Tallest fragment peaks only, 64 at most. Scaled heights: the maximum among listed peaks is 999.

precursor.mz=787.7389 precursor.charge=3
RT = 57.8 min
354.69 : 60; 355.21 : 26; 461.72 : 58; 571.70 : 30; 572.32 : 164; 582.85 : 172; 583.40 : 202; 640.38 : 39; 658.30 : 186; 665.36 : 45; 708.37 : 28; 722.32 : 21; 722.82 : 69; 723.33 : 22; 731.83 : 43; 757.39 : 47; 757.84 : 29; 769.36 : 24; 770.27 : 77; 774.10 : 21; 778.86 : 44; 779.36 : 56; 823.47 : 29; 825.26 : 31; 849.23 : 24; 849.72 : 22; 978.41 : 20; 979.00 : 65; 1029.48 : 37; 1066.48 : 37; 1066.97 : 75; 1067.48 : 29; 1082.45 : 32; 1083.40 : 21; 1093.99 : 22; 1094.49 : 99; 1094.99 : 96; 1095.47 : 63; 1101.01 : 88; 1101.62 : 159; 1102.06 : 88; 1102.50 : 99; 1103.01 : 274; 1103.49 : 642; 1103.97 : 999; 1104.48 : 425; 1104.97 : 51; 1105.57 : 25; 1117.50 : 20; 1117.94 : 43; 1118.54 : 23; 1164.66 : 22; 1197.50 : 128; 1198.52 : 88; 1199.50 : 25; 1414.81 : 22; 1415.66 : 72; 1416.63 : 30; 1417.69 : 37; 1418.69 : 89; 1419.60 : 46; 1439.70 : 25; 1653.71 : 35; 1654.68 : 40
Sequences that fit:
#1 (+304.21)-TC(+57.02)VC(+57.02)GAEDLEVDTK(+304.21)R [good]
Formula: C85[13C]14H167N23[15N]4O34S2
Calculated mass: 2360.1961 Da
Mass error: -0.5 ppm
Cleavages seen: 8 of 14
Protein match: Pyruvate, phosphate dikinase (KY5_2558, A0A291Q7S1)
Position in protein: 476-490
Observed mass: 2360.195 Da
Peak assignments:
354.69 : 60 <y3(2+)>; 355.21 : 26 <n/a>; 461.72 : 58 <n/a>; 571.70 : 30 <n/a>; 572.32 : 164 <n/a>; 582.85 : 172 <y7(2+)>; 583.40 : 202 <n/a>; 640.38 : 39 <y8(2+)>; 658.30 : 186 <n/a>; 665.36 : 45 <b3>; 708.37 : 28 <y3>; 722.32 : 21 <n/a>; 722.82 : 69 <n/a>; 723.33 : 22 <n/a>; 731.83 : 43 <n/a>; 757.39 : 47 <n/a>; 757.84 : 29 <n/a>; 769.36 : 24 <n/a>; 770.27 : 77 <n/a>; 774.10 : 21 <n/a>; 778.86 : 44 <n/a>; 779.36 : 56 <n/a>; 823.47 : 29 <y4>; 825.26 : 31 <b4>; 849.23 : 24 <y12(2+)>; 849.72 : 22 <n/a>; 978.41 : 20 <n/a>; 979.00 : 65 <n/a>; 1029.48 : 37 <n/a>; 1066.48 : 37 <n/a>; 1066.97 : 75 <n/a>; 1067.48 : 29 <n/a>; 1082.45 : 32 <b7>; 1083.40 : 21 <b7 iso1>; 1093.99 : 22 <n/a>; 1094.49 : 99 <b14(2+)>; 1094.99 : 96 <n/a>; 1095.47 : 63 <n/a>; 1101.01 : 88 <n/a>; 1101.62 : 159 <n/a>; 1102.06 : 88 <n/a>; 1102.50 : 99 <n/a>; 1103.01 : 274 <n/a>; 1103.49 : 642 <n/a>; 1103.97 : 999 <n/a>; 1104.48 : 425 <n/a>; 1104.97 : 51 <n/a>; 1105.57 : 25 <n/a>; 1117.50 : 20 <n/a>; 1117.94 : 43 <n/a>; 1118.54 : 23 <n/a>; 1164.66 : 22 <y7>; 1197.50 : 128 <b8>; 1198.52 : 88 <b8 iso1>; 1199.50 : 25 <n/a>; 1414.81 : 22 <n/a>; 1415.66 : 72 <n/a>; 1416.63 : 30 <n/a>; 1417.69 : 37 <n/a>; 1418.69 : 89 <n/a>; 1419.60 : 46 <n/a>; 1439.70 : 25 <b10>; 1653.71 : 35 <b12>; 1654.68 : 40 <b12 iso1>

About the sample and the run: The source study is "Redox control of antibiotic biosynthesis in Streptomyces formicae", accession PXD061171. The origin of the sample is Streptomyces formicae. Sample conditions: material: whole-cell biomass; medium: SFM agar; time: 5 days growth. The digest was prepared with trypsin. Instrument: Orbitrap Eclipse (fragmentation by CID). Fragment tolerance: 0.5 m/z.